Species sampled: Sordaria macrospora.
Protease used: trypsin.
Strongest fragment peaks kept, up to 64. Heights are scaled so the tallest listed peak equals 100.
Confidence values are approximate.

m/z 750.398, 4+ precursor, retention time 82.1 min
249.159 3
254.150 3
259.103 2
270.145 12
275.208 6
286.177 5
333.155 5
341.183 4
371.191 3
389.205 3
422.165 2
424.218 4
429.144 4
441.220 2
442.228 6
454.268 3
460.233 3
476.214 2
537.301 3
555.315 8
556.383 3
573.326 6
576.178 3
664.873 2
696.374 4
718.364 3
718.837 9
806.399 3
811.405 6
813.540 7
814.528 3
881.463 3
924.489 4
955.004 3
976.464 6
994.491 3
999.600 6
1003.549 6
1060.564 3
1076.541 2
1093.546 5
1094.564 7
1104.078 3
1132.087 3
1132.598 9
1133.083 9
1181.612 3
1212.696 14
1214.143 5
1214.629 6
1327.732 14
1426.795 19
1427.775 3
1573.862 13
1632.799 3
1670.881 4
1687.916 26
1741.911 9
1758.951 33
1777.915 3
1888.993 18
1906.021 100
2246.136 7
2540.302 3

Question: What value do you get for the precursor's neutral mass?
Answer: 2997.563 Da, calculated as (m/z − 1.00728) × 4.

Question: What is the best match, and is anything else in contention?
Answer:
* TSVTALYGSNVFANFVDNVADRTPALKK: 0.99

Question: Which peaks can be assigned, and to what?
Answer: int(GSN) 259.103, b3-H2O 270.145, y2 275.208, int(TAL) 286.177, int(FAN) 333.155, b4-H2O 371.191, b4 389.205, int(YGSN) 422.165, b5-H2O 442.228, b5 460.233, int(NFVD) 476.214, b6-H2O 555.315, y5 556.383, b6 573.326, b7-H2O 718.364, y7 813.540, b10-H2O 976.464, b10 994.491, y9 999.600, b11-NH3 1076.541, b11 1093.546, y20-H2O++ 1094.564, y21++ 1132.087, y11 1212.696, y12 1327.732, y13 1426.795, y14 1573.862, y15-NH3 1670.881, y15 1687.916, y16-NH3 1741.911, y16 1758.951, y17-NH3 1888.993, y17 1906.021, y21-NH3 2246.136

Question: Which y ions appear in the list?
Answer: y2, y5, y7, y9, y11, y12, y13, y14, y15, y16, y17 and y21.

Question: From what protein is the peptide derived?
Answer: tyrosinase (SMACR_01459, A0A8S8ZTB1), residues 470 to 497.

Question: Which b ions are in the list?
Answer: b4, b5, b6, b10 and b11.

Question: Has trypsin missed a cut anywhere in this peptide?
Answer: 2 missed, following R22 and K27.